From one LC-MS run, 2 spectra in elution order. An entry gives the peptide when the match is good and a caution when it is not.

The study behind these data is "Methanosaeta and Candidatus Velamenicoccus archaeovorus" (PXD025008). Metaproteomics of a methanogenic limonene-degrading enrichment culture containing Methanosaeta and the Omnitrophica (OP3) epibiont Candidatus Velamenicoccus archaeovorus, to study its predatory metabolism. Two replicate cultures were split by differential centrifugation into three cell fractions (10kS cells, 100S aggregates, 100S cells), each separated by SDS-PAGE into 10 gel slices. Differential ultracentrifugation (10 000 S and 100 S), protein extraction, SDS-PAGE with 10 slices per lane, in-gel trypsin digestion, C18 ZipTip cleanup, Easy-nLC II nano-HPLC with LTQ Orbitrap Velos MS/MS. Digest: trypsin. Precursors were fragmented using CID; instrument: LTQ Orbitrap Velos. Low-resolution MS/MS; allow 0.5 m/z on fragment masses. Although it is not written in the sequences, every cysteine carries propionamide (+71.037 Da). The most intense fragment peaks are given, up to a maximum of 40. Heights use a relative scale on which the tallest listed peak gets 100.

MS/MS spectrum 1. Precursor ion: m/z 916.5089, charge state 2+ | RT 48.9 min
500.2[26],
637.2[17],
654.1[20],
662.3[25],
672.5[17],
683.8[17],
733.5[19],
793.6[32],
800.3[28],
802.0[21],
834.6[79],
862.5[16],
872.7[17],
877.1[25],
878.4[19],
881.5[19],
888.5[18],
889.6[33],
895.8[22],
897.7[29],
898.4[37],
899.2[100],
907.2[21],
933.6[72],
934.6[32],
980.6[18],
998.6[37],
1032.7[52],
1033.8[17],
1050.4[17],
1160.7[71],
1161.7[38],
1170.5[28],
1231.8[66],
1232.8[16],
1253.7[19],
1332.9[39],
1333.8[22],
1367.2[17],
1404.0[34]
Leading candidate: unidentified

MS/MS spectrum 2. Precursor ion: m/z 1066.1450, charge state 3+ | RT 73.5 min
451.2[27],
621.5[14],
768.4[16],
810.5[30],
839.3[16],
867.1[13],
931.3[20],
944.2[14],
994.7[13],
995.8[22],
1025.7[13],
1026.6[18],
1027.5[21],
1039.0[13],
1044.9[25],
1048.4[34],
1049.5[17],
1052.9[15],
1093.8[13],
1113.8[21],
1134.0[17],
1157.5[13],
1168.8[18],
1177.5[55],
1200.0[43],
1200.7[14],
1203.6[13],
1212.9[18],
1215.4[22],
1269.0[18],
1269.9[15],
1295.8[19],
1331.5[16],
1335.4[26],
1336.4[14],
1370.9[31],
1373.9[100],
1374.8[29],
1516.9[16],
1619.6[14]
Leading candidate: not identified